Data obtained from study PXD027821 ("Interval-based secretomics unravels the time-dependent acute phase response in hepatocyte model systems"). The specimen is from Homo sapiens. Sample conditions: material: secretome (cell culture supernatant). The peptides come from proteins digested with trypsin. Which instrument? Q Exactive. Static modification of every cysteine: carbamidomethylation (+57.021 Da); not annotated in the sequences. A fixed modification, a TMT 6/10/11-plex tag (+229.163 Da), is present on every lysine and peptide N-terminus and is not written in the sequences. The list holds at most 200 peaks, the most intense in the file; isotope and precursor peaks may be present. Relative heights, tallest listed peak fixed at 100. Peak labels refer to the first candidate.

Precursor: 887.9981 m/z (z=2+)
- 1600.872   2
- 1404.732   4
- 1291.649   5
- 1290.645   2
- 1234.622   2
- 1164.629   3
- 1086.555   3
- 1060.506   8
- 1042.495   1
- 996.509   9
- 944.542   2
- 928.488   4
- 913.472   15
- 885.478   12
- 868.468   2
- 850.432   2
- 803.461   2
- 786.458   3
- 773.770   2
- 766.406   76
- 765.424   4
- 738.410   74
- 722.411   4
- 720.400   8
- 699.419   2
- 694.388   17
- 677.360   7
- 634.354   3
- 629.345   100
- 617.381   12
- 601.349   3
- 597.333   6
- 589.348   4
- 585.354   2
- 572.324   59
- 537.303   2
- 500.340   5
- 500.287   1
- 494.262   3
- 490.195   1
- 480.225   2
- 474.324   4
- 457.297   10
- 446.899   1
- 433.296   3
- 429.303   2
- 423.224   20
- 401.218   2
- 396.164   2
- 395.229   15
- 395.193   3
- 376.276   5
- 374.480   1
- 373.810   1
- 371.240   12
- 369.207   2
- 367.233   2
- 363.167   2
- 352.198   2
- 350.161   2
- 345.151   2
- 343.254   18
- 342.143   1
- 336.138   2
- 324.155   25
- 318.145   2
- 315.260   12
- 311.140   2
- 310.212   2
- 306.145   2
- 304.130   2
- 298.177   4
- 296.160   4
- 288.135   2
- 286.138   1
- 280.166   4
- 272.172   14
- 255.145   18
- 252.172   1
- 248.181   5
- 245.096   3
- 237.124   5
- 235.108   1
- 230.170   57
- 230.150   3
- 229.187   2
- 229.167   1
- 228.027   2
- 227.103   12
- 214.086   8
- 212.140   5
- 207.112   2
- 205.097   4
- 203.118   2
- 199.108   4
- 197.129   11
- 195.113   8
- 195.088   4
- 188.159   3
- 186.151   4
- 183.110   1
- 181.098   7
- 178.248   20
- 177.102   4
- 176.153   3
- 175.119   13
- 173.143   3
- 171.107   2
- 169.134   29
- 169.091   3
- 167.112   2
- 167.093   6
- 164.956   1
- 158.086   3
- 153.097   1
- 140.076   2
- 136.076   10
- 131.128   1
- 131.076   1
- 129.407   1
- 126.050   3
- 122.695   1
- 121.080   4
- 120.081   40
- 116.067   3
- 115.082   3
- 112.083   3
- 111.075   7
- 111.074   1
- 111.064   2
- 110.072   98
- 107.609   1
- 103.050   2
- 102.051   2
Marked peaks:
  376.276 y1 +K
  433.296 y2 +G
  617.381 y4 +PS
  803.461 y5 +W
  343.254 b1 +L
  699.419 b5
  786.458 b6 +S
  315.260 a1
  230.170 whole tag
Matches: {"LPTSASWWPSGK": "strong"}
PTMs: only the fixed ones; Elemental formula: C78[13C]8H129N17[15N]2O21; Monoisotopic mass: 1773.9820 Da; Precursor error: -0.2 ppm; Intensity explained: 10%; Bonds covered: 7 of 11; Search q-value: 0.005; Protein match: GRIP and coiled-coil domain-containing protein 1 (GCC1, Q96CN9); Residues: 763-774; Taxon: Homo sapiens; Stretches of unproven order: P2-A5, P9-S10